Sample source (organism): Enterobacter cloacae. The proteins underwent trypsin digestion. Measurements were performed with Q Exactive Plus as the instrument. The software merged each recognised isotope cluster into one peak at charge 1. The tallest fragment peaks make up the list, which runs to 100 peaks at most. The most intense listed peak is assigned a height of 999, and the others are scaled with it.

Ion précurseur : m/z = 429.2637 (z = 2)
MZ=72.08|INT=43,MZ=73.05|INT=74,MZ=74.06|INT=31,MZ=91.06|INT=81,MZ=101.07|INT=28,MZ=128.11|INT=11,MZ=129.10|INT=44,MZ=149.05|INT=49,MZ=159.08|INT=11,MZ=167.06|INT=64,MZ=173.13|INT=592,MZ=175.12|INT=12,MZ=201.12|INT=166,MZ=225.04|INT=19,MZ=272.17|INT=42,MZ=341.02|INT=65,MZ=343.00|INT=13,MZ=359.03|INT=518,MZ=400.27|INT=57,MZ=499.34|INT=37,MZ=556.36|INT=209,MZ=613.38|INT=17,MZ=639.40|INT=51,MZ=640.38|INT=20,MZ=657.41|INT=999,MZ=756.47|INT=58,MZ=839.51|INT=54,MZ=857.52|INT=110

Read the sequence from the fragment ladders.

The precursor is at m/z 429.2637, its charge is 2+, and its neutral mass is 856.513 Da.

From a start of water plus a proton (19.018), the y ions read from the C-terminal end:
y1 175.12: +156.10 = R
y2 272.17: +97.05 = P
y3 400.27: +128.10 = K
y4 499.34: +99.07 = V
y5 556.36: +57.02 = G
y6 657.41: +101.05 = T
y7 756.47: +99.06 = V
Last y ion to MH+: 101.05 = T

This spectrum was matched to TVTGVKPR, which has a computed mass of 856.513 Da.

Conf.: 0.99
Fragment annotation: y6+ at 657.41 | a2+ at 173.13 | y5+ at 556.36 | b2+ at 201.12 | precursor+ at 857.52 | y7+ at 756.47 | y3+ at 400.27 | y6-H2O+ at 639.40 | Imm-V at 72.08 | y2+ at 272.17 | y4+ at 499.34 | a1+ at 74.06 | y6-NH3+ at 640.38 | y1+ at 175.12 | internal TG at 159.08